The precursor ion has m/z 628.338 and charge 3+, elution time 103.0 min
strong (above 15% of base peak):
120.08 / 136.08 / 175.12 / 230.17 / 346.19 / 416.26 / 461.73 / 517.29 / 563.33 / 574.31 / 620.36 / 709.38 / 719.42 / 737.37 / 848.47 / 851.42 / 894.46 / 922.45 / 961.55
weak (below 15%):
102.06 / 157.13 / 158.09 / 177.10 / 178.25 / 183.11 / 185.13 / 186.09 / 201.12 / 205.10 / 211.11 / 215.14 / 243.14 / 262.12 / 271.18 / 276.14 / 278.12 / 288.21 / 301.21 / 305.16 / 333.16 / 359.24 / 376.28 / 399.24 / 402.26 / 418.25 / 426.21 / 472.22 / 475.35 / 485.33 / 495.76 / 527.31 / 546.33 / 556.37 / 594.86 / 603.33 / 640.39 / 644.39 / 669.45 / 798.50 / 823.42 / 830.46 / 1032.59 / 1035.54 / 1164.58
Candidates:
1) [TMT6plex]-ATDGYNAIQ[Deamidated]VGFGALR | confident, 99%
Molecular formula: C81[13C]4H132N21[15N]O26
Explained intensity: 85%
Protein: Large ribosomal subunit protein uL3 (rplC, Q250N2)
Protein positions: 45-60
Protein's organism: Desulfitobacterium hafniense
Observed mass: 1881.992 Da
Order taken from the database: none
Fragment assignments: imm F (120.08), imm Y (136.08), int AI-28 (157.13), y1-17 (158.09), y1 (175.12), int GF-28 (177.10), int AI (185.13), int NA (186.09), int GF (205.10), int IQ[Deamidated]-28 (215.14), whole tag (230.17), int IQ[Deamidated] (243.14), int GFG (262.12), y2-17 (271.18), int FGA (276.14), int YN (278.12), y2 (288.21), b1 (301.21), int GFGA (333.16), y3 (359.24), y4-17 (399.24), b2 (402.26), y4 (416.26), b3 (517.29), y5 (563.33), b4 (574.31), y6-17 (603.33), y6 (620.36), a5 (709.38), y7 (719.42), b5 (737.37), a6 (823.42), y8 (848.47), b6 (851.42), a7 (894.46), b7 (922.45), y9 (961.55), y10 (1032.59), b8 (1035.54), b9 (1164.58)

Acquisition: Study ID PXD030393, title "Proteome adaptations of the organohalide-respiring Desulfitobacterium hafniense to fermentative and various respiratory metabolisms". Biological source: Desulfitobacterium hafniense DCB-2. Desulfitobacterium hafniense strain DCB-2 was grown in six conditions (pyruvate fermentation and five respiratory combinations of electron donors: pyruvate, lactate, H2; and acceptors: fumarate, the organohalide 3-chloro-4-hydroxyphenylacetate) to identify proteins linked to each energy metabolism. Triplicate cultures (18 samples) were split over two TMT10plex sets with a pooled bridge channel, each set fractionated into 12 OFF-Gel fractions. Sample conditions: strain: DCB-2; material: cells; extract: OFF-Gel peptide fraction; fraction: 01. Protease for the digest: trypsin. Spectra from Orbitrap Fusion Lumos, fragmentation method HCD.